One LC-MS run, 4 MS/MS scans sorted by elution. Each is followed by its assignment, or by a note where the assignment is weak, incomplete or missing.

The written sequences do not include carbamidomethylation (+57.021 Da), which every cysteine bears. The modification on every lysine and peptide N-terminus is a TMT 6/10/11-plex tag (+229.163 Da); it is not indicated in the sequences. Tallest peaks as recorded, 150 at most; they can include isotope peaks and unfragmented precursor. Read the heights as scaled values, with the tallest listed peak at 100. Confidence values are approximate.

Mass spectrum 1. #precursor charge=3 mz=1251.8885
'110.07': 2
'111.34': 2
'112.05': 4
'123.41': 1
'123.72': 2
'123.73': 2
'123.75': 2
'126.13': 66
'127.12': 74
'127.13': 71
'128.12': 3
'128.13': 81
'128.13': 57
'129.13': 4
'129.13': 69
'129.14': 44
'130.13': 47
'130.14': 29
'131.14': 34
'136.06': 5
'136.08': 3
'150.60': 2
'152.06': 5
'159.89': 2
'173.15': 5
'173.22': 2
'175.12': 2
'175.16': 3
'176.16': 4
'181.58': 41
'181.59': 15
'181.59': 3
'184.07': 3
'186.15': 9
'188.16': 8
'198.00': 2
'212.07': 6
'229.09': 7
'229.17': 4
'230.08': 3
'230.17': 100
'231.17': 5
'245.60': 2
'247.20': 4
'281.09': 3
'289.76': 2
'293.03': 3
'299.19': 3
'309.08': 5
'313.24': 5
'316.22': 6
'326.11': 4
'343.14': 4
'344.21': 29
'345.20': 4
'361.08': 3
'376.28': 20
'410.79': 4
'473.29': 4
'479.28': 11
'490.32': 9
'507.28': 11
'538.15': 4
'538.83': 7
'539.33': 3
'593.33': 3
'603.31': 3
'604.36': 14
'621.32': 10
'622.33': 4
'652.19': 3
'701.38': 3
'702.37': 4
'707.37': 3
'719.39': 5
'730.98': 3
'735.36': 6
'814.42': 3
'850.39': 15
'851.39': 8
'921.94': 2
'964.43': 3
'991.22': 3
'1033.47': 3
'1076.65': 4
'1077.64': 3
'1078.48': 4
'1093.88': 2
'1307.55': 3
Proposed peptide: NYNNDNNNDNNDNNNNDNNNDKNNNK
Est. probability: 0.90
Monoisotopic mass: 3752.6600 Da | Matched intensity: 79% | Backbone bonds with an ion: 11 of 25 | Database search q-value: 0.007 | Taxon: Plasmodium falciparum
What each peak is: reporter at 126.13, reporter at 127.12, reporter at 127.13, reporter at 128.12, reporter at 128.13, reporter at 128.13, reporter at 129.13, reporter at 129.13, reporter at 129.14, reporter at 130.13, reporter at 130.14, reporter at 131.14, Y immonium at 136.08, cleaved tag at 230.17, cleaved tag isotope at 231.17, a1 at 316.22, int NNN at 343.14, b1 at 344.21, y1 at 376.28, y2-NH3 at 473.29, a2 at 479.28, y2 at 490.32, b2 at 507.28, a3 at 593.33, b3-H2O at 603.31, y3 at 604.36, b3 at 621.32, b3 isotope at 622.33, y4-NH3 at 701.38, a4 at 707.37, b4 at 735.36, b5 at 850.39, b5 isotope at 851.39, b6 at 964.43, b7 at 1078.48, b9 at 1307.55

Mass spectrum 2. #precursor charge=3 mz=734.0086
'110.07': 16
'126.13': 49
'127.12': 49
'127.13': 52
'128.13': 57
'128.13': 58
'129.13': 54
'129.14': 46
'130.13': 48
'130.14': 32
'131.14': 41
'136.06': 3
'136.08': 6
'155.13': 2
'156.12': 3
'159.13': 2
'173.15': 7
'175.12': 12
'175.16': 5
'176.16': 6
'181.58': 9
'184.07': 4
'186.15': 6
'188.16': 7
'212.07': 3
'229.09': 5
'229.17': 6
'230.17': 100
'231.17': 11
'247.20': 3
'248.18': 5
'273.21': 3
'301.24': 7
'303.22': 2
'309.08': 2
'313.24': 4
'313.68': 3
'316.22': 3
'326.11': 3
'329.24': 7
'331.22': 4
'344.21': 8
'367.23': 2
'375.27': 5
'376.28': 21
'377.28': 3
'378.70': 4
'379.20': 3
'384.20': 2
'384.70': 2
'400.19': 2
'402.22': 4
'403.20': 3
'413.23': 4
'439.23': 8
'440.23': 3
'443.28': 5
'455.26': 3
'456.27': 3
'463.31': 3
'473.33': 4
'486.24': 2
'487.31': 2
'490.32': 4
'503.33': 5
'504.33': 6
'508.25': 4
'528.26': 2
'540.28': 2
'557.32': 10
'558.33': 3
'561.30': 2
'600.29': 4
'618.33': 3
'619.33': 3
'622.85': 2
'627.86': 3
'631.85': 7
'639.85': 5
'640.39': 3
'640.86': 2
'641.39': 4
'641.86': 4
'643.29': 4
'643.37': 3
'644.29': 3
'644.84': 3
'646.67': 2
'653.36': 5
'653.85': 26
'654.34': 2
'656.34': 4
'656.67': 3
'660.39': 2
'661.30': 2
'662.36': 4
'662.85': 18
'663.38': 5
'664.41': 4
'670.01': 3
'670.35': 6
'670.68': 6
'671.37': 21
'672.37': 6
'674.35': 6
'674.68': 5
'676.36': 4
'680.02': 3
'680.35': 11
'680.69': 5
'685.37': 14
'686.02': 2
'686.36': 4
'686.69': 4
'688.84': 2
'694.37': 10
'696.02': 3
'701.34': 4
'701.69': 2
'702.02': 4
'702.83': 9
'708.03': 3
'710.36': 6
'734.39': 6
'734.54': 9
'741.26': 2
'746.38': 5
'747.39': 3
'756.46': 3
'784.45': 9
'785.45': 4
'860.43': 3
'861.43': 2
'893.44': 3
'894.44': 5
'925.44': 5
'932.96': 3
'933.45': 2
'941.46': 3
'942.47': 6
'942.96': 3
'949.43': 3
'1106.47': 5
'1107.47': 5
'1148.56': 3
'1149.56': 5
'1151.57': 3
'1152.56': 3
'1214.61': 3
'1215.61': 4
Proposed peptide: VNNNLIS(ph)SNDRNM(ox)NNR
Est. probability: 0.40
Other contenders: VNNNLISS(ph)NDRNM(ox)NNR (0.30); anything else (0.30)
Too few site-determining ions to place the modification firmly.
What each peak is under the best match: reporter at 126.13, reporter at 127.12, reporter at 127.13, reporter at 128.13, reporter at 128.13, reporter at 129.13, reporter at 129.14, reporter at 130.13, reporter at 130.14, reporter at 131.14, y1 at 175.12, cleaved tag at 230.17, cleaved tag isotope at 231.17, a1 at 301.24, b1 at 329.24, y3 at 403.20, b2 at 443.28, y4-CH4SO at 486.24, b3 at 557.32, b3 isotope at 558.33, y5-CH4SO at 600.29, a4 at 643.37, b4-H2O at 653.36, b4-NH3 at 654.34, b4 at 671.37, b4 isotope at 672.37, precursor-H3PO4(3+) at 701.34, a5 at 756.46, b5 at 784.45, b5 isotope at 785.45, b8 at 1151.57, b8 isotope at 1152.56

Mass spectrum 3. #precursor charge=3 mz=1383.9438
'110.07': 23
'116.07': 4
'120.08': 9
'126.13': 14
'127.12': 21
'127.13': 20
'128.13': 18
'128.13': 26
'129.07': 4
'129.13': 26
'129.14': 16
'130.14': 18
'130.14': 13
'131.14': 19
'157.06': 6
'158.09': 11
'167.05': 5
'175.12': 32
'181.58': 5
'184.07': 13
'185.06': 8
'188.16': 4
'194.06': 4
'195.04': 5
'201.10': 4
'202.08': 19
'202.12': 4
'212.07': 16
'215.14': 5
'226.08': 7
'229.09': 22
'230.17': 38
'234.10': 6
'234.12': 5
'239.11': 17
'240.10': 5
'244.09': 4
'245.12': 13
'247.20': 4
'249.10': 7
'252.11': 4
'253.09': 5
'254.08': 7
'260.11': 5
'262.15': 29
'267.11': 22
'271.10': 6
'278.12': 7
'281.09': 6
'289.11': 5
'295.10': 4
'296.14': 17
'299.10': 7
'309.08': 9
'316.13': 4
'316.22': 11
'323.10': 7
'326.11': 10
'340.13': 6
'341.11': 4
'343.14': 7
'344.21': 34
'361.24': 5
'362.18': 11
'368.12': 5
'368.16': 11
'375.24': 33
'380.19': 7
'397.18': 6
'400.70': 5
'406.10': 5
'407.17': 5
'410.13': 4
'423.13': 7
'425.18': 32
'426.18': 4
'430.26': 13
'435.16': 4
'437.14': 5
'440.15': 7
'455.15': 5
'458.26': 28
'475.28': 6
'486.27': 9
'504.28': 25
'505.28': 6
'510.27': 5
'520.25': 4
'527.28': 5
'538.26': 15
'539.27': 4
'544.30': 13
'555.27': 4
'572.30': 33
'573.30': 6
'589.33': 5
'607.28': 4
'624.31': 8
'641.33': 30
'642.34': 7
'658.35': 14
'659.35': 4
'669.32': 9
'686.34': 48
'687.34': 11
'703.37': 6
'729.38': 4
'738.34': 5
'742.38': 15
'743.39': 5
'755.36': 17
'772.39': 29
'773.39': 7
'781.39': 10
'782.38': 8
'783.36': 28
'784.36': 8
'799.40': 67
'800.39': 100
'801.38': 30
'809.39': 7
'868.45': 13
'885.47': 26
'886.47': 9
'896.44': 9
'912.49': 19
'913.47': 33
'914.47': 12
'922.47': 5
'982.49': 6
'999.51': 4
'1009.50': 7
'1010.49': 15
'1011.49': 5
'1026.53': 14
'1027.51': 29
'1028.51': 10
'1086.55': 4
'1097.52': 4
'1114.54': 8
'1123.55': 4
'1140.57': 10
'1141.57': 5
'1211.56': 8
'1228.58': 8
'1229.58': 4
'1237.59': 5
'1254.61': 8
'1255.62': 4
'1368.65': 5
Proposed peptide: unknown
Several fragments fit a peptide of similar m/z: NNNNNINSNSSSNSNNFDDEQNNNNNNIGTHEISR (3+, m/z 1383.61): y1 at 175.12, y2 at 262.15, y3 at 375.24, b2 at 458.26, y4 at 504.28, b3 at 572.30, y5 at 641.33, b4 at 686.34, y6 at 742.38, y7 at 799.40, b5 at 800.39, y8 at 912.49, b6 at 913.47, y9 at 1026.53, b7 at 1027.51, b8 at 1114.54, y10 at 1140.57, b9 at 1228.58, y11 at 1254.61, y12 at 1368.65

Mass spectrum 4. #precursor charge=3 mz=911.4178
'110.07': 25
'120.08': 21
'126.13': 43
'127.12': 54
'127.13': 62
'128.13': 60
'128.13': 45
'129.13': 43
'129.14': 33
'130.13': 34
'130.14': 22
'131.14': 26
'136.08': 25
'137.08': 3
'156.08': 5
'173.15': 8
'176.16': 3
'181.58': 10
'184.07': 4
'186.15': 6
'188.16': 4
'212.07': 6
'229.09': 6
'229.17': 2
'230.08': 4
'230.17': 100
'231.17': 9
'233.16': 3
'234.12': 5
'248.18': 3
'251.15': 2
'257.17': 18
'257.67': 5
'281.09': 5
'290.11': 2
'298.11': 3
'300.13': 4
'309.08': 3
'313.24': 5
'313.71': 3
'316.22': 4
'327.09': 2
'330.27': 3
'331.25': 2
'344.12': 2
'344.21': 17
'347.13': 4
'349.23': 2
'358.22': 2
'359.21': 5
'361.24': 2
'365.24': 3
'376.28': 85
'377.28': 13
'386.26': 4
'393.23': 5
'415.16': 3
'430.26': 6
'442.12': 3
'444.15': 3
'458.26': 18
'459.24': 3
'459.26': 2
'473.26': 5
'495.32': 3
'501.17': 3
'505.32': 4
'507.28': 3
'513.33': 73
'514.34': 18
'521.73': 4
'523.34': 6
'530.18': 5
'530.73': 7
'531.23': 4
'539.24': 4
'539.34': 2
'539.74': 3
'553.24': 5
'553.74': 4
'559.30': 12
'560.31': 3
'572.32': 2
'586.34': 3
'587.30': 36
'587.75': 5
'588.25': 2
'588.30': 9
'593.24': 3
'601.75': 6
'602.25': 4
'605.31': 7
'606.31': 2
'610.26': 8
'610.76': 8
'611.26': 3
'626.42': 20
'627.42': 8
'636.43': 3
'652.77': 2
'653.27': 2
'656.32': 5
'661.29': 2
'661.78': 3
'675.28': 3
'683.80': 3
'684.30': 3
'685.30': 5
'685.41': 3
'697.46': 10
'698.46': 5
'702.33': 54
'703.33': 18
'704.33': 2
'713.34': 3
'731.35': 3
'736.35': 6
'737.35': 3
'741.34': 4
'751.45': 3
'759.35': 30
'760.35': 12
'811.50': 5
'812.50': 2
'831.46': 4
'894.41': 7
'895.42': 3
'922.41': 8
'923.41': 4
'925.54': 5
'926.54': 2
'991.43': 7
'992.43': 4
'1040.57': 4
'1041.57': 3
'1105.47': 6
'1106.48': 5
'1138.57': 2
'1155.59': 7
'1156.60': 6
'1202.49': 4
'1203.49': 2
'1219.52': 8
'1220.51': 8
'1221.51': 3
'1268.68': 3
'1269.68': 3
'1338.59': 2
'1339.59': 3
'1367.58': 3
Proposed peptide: unknown

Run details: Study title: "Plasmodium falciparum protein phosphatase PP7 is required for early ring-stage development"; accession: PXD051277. Taxon: Plasmodium falciparum 3D7. The study examines the role of the calcium-dependent phosphatase PP7 in asexual blood-stage Plasmodium falciparum using a rapamycin-inducible DiCre gene disruption line. Schizonts from vehicle (DMSO) and rapamycin-treated PP7-HA:loxP parasites (five replicates each) were pooled into one TMT10plex set for phosphoproteomics, so each run mixes both conditions. Saponin-lysed schizont pellets, urea lysis, LysC/trypsin digestion, TMT10plex labelling and pooling, SMOAC (TiO2 then Fe-NTA) phosphopeptide enrichment, basic reversed-phase fractionation; Orbitrap Eclipse with HCD MS2 or SPS-MS3 acquisition. Conditions of this sample: strain: 3D7 DiCre PP7-HA:loxP; material: schizonts (saponin-lysed parasite pellet); medium: RPMI 1640 with Albumax II in human erythrocytes; extract: SMOAC phosphopeptide enrichment, basic reversed-phase fractionation; tmt channels: vehicle (DMSO) vs rapamycin-induced PP7 disruption, 5 each; fraction: fraction 4. The enzyme used for digestion was trypsin. Spectra were acquired by HCD fragmentation; the instrument was Orbitrap Eclipse.